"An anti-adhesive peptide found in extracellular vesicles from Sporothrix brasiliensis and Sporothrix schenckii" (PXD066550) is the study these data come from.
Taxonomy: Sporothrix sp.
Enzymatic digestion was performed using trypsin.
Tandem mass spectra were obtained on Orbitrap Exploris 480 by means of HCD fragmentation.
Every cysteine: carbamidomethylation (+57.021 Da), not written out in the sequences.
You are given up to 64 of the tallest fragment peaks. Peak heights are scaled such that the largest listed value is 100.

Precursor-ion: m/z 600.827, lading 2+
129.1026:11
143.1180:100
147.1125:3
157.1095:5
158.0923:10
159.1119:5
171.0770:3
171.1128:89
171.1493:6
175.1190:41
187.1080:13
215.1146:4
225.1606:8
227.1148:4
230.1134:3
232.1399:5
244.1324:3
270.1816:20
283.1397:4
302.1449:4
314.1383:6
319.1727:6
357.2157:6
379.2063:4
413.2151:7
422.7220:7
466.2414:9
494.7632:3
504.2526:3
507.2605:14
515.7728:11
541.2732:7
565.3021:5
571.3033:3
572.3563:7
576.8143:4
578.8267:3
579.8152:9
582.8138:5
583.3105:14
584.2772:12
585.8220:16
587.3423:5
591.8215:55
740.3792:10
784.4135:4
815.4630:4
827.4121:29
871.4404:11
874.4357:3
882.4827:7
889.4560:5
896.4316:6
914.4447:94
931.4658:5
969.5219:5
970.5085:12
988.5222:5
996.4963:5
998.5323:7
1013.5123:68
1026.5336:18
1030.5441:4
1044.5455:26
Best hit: AVVSSRPGQSGR, 0.99
Mods: none | Share of listed intensity explained: 78% | Backbone bonds with an ion: 9 of 11 | Measured neutral mass: 1199.639 Da | Cleavage: one end was not made by the enzyme
Ions assigned:
| m/z | ion |
|---|---|
| 143.1180 | a2 |
| 157.1095 | y1-H2O |
| 158.0923 | y1-NH3 |
| 159.1119 | VS-CO internal |
| 171.1128 | b2 |
| 175.1190 | y1 |
| 187.1080 | VS internal |
| 215.1146 | y2-NH3 |
| 232.1399 | y2 |
| 270.1816 | b3 |
| 283.1397 | PGQ internal |
| 302.1449 | y3-NH3 |
| 319.1727 | y3 |
| 357.2157 | b4 |
| 379.2063 | y7²⁺ |
| 422.7220 | y8²⁺ |
| 466.2414 | y9²⁺ |
| 504.2526 | y5 |
| 507.2605 | y10-NH3²⁺ |
| 515.7728 | y10²⁺ |
| 565.3021 | y11²⁺ |
| 583.3105 | b6-NH3 |
| 584.2772 | y6-NH3 |
| 591.8215 | precursor-H2O²⁺ |
| 740.3792 | y7-NH3 |
| 827.4121 | y8-NH3 |
| 882.4827 | b9 |
| 914.4447 | y9-NH3 |
| 931.4658 | y9 |
| 969.5219 | b10 |
| 998.5323 | a11 |
| 1013.5123 | y10-NH3 |
| 1026.5336 | b11 |
| 1030.5441 | y10 |